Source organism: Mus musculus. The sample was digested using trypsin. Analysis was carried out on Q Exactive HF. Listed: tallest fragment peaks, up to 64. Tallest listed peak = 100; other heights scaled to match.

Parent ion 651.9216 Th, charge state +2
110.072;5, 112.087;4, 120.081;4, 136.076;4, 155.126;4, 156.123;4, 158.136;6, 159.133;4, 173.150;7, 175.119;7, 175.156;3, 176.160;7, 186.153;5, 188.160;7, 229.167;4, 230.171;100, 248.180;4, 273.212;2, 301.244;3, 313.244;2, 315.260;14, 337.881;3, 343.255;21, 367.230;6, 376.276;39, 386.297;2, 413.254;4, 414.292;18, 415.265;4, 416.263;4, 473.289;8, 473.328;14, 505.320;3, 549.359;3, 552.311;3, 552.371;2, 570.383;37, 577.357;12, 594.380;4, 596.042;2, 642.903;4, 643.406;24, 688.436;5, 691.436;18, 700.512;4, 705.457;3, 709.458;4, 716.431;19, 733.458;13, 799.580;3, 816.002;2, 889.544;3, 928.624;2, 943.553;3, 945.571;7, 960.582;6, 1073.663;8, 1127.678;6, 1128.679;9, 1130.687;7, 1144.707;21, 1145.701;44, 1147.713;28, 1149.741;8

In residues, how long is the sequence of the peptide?
Peptide length = 7 residues.

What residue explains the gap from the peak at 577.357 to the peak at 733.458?
A difference of 156.101 is observed; it matches arginine (R), residue mass 156.101.

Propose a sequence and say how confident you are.
(+229.16)-LAYRPPK(+229.16) [near certain]

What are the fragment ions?
230.17 tag ion; 376.28 y1; 570.38 y3; 643.41 p-NH3^2; 343.26 b1; 716.43 b4-NH3; 414.29 b2; 315.26 a1; 473.33 y2; 733.46 b4; 577.36 b3; 960.58 y6; 367.23 b4^2; 709.46 y4-NH3; 136.08 Y immonium; 112.09 R-NH3 immonium; 943.55 y6-NH3; 549.36 a3; 705.46 a4; 889.54 y5; 386.30 a2; 552.37 y3-H2O